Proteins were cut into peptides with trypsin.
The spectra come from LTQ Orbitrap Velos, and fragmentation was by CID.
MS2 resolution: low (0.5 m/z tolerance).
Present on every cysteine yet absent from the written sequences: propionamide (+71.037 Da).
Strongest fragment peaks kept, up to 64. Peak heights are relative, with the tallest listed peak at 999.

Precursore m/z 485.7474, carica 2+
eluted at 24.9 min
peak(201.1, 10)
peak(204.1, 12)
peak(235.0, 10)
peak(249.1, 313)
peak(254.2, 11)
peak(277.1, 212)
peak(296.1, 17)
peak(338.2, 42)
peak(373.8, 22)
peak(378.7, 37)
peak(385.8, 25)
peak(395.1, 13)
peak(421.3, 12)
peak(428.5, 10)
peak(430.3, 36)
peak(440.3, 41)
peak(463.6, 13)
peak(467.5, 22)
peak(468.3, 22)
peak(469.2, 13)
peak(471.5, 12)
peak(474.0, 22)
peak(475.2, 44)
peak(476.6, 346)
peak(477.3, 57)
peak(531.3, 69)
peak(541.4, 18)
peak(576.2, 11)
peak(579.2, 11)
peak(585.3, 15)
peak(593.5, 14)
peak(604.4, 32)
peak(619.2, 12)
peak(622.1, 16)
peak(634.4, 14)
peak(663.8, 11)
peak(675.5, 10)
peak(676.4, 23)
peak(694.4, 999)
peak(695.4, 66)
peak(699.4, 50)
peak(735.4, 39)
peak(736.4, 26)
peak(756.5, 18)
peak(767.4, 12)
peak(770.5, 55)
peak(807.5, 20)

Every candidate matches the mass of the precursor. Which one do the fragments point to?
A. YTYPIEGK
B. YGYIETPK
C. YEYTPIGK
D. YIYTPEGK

It's D: YIYTPEGK. b and y ions matched: 4 for A, 2 for B, 3 for C and 9 for D.

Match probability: 99%
Ion assignments: 249.1 a(2), 277.1 b(2), 430.3 y(4), 440.3 b(3), 476.6 prec-H2O++, 531.3 y(5), 676.4 y(6)-H2O, 694.4 y(6), 695.4 y(6) iso1